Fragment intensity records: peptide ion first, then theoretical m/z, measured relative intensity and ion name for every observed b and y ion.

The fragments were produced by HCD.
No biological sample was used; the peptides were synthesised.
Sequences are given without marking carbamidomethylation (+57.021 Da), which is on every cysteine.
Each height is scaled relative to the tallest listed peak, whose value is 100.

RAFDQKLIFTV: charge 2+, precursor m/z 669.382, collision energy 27
118.086; 1% "y1"
219.134; 43% "y2"
228.146; 3% "b2"
366.202; 41% "y3"
373.701; 5% "b6(2+)"
375.214; 10% "b3"
430.243; 46% "b7(2+)"
479.286; 6% "y4"
486.785; 60% "b8(2+)"
490.241; 67% "b4"
560.319; 81% "b9(2+)"
592.370; 3% "y5"
610.843; 60% "b10(2+)"
618.299; 28% "b5"
720.465; 3% "y6"
746.394; 33% "b6"
848.524; 17% "y7"
859.478; 46% "b7"
972.562; 100% "b8"
1119.631; 27% "b9"

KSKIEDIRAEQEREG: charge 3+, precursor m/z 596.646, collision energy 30
216.134; 4% "b2"
344.229; 2% "b3"
361.183; 1% "y3"
544.278; 100% "y9(2+)"
601.792; 4% "y10(2+)"
618.284; 1% "y5"
666.313; 8% "y11(2+)"
701.383; 26% "b6"
722.855; 15% "y12(2+)"
786.902; 17% "y13(2+)"
830.418; 45% "y14(2+)"

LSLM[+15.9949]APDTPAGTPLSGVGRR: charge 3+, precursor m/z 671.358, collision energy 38
175.119; 15% "y1"
201.123; 11% "b2"
314.207; 5% "b3"
421.254; 11% "y8(2+)"
461.243; 3% "b4"
500.288; 4% "y10(2+)"
535.807; 4% "y11(2+)"
544.331; 1% "y5"
584.333; 38% "y12(2+)"
631.363; 4% "y6"
634.857; 100% "y13(2+)"
692.371; 9% "y14(2+)"
740.897; 66% "y15(2+)"
776.416; 27% "y16(2+)"
841.500; 13% "y8"
849.933; 4% "y17(2+)"
999.569; 4% "y10"
1167.659; 4% "y12"

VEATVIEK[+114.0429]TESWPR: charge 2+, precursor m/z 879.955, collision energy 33
175.119; 7% "y1"
229.118; 42% "b2"
272.172; 25% "y2"
300.155; 17% "b3"
401.203; 23% "b4"
458.251; 10% "y3"
500.271; 10% "b5"
545.283; 20% "y4"
630.323; 6% "y9(2+)"
674.326; 12% "y5"
679.857; 3% "y10(2+)"
775.373; 37% "y6"
984.536; 3% "b8"
1017.511; 39% "y7"
1146.554; 79% "y8"
1259.638; 100% "y9"
1358.706; 30% "y10"
1459.754; 15% "y11"
1530.791; 12% "y12"

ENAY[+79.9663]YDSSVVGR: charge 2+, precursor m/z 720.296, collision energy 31
175.119; 18% "y1"
232.140; 58% "y2"
244.093; 35% "b2"
315.130; 29% "b3"
331.209; 44% "y3"
430.277; 16% "y4"
517.309; 26% "y5"
563.234; 47% "y9(2+)"
604.341; 64% "y6"
719.368; 100% "y7"
882.432; 7% "y8"
1125.461; 75% "y9"
1196.498; 46% "y10"

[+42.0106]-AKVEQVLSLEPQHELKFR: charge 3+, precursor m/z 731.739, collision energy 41
171.113; 2% "b3(2+)"
175.119; 37% "y1"
242.150; 22% "b2"
282.187; 11% "y4(2+)"
299.663; 1% "b5(2+)"
322.187; 22% "y2"
341.218; 48% "b3"
349.198; 1% "b6(2+)"
415.238; 25% "y6(2+)"
449.256; 2% "b8(2+)"
450.282; 21% "y3"
470.261; 28% "b4"
479.267; 1% "y7(2+)"
527.793; 25% "y8(2+)"
563.366; 50% "y4"
592.315; 1% "y9(2+)"
598.320; 11% "b5"
692.409; 43% "y5"
697.388; 9% "b6"
748.915; 2% "y12(2+)"
810.472; 2% "b7"
829.468; 45% "y6"
897.504; 4% "b8"
957.526; 12% "y7"
976.534; 1% "y16(2+)"
1054.579; 100% "y8"
1183.622; 17% "y9"
1296.706; 9% "y10"
1383.738; 22% "y11"
1496.822; 11% "y12"
1595.890; 2% "y13"

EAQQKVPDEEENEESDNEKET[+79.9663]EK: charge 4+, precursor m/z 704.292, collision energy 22
147.113; 4% "y1"
201.087; 4% "b2"
342.687; 5% "b6(2+)"
511.198; 4% "y12(3+)"
554.212; 4% "y13(3+)"
577.770; 5% "b10(2+)"
585.299; 6% "b5"
597.226; 6% "y14(3+)"
642.291; 4% "b11(2+)"
644.751; 16% "y10(2+)"
684.367; 20% "b6"
709.272; 16% "y11(2+)"
710.934; 100% "y17(3+)"
743.957; 8% "y18(3+)"
766.293; 36% "y12(2+)"
786.655; 25% "y19(3+)"
829.341; 22% "y20(3+)"
830.815; 24% "y13(2+)"
872.027; 11% "y21(3+)"
895.336; 12% "y14(2+)"
959.857; 11% "y15(2+)"
1017.371; 13% "y16(2+)"
1065.897; 31% "y17(2+)"

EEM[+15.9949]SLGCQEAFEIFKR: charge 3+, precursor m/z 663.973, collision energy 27
175.119; 3% "y1"
259.092; 4% "b2"
303.214; 2% "y2"
406.128; 2% "b3"
420.242; 2% "y6(2+)"
450.282; 4% "y3"
455.761; 3% "y7(2+)"
520.282; 2% "y8(2+)"
563.366; 4% "y4"
584.311; 4% "y9(2+)"
664.327; 7% "y10(2+)"
692.409; 5% "y5"
692.838; 100% "y11(2+)"
749.380; 19% "y12(2+)"
792.896; 29% "y13(2+)"
839.477; 7% "y6"
866.413; 10% "y14(2+)"
910.515; 6% "y7"
1039.557; 4% "y8"
1167.616; 2% "y9"